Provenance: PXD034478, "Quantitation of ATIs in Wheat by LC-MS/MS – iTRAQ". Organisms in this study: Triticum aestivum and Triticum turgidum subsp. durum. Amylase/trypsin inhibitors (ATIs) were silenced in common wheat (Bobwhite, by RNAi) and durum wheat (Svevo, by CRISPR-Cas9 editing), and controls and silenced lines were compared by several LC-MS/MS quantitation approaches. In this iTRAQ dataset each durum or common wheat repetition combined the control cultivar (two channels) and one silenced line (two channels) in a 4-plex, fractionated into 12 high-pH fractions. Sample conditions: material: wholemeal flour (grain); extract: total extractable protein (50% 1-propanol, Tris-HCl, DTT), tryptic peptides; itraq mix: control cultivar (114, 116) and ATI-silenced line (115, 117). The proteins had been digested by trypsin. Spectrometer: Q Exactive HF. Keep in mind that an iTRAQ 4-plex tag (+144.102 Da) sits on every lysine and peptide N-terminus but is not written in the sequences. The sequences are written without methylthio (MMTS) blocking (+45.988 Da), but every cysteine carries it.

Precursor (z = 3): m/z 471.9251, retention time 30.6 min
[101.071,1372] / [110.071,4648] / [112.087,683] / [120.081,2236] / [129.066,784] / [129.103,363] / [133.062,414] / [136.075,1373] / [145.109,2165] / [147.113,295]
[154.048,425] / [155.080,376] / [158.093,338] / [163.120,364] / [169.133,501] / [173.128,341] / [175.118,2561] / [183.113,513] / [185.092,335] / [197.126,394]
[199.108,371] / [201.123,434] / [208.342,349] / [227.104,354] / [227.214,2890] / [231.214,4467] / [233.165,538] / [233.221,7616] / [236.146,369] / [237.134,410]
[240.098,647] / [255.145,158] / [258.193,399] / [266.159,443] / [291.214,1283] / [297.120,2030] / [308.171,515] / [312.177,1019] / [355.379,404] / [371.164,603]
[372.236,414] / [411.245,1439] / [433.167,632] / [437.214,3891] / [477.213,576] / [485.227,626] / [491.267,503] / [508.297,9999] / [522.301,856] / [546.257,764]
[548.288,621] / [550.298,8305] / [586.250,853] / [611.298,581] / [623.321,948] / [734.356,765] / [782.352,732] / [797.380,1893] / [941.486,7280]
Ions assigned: imm. Q (101.071); imm. H (110.071); imm. R-NH3 (112.087); imm. Y (136.075); cleaved tag (145.109); y1-NH3 (158.093); int. PV-CO (169.133); y1 (175.118); int. PV (197.126); int. VH (237.134); b1 (308.171); y2 (312.177); y3 (411.245); b2 (437.214); y4-NH3 (491.267); y4 (508.297); a3 (522.301); b3 (550.298); y5 (623.321); y6-NH3 (734.356)
First choice: YELIQDPVHR [0.99]
Mods: only the fixed ones
Formula: C61[13C]3H100N17[15N]O18
Calculated mass: 1412.7534 Da
Explained intensity: 49%
Cleavages seen: 8 of 9
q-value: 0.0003
From protein: Beta-fructofuranosidase (TRITD_7Av1G001600, A0A9R1BGY4)
Residues: 298-307
Measured neutral mass: 1412.753 Da